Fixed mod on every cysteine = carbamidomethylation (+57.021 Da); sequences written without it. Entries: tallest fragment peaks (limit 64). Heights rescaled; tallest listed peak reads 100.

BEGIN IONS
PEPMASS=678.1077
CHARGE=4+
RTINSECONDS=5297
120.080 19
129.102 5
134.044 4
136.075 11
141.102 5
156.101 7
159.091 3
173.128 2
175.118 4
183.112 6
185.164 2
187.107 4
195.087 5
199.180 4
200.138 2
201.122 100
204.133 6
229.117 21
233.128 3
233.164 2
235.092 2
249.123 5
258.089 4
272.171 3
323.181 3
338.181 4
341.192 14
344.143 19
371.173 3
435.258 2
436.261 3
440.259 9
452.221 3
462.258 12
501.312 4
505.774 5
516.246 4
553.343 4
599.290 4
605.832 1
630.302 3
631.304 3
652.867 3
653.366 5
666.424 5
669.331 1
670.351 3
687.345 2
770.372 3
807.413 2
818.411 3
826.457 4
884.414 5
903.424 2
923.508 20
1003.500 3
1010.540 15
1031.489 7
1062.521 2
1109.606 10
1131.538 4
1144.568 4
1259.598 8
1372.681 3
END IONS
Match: DIDLFNLRENEQIVSPCLIVHGK - 99%
Formula: C119H193N33O37S | Calculated mass: 2708.3956 Da | Precursor mass error: +2.3 ppm | Explained intensity: 65% | Cleavages seen: 11 of 22 | Protein: Putative zinc metalloproteinase YIL108W (YIL108W, P40483) | Residues: 6-28 | Protein's organism: Saccharomyces cerevisiae | Observed mass: 2708.402 Da | Residues whose order the peaks leave open: D1-I2, L4-I13, G22-K23
Marked peaks: F immonium = 120.080, y1-H2O = 129.102, y2-NH3 = 187.107, int HG = 195.087, a2 = 201.122, y2 = 204.133, b2 = 229.117, int PC = 258.089, y3-H2O = 323.181, y3 = 341.192, b3 = 344.143, int PCL = 371.173, y4 = 440.259, y8^2+ = 462.258, y9^2+ = 505.774, y5 = 553.343, y6 = 666.424, y7 = 826.457, y8 = 923.508, y9 = 1010.540, y10 = 1109.606

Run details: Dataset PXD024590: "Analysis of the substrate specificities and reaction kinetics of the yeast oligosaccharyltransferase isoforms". Sample organism: Saccharomyces cerevisiae. Experimental condition: strain: BY4742 derivative; material: purified oligosaccharyltransferase complex; genotype: OST3 complex only (ost6 deletion, OST3 overexpression, OST4-1D4 tag); extract: tryptic peptides, EndoH deglycosylated. Enzyme: trypsin. Acquisition details: instrument Q Exactive, fragmentation HCD.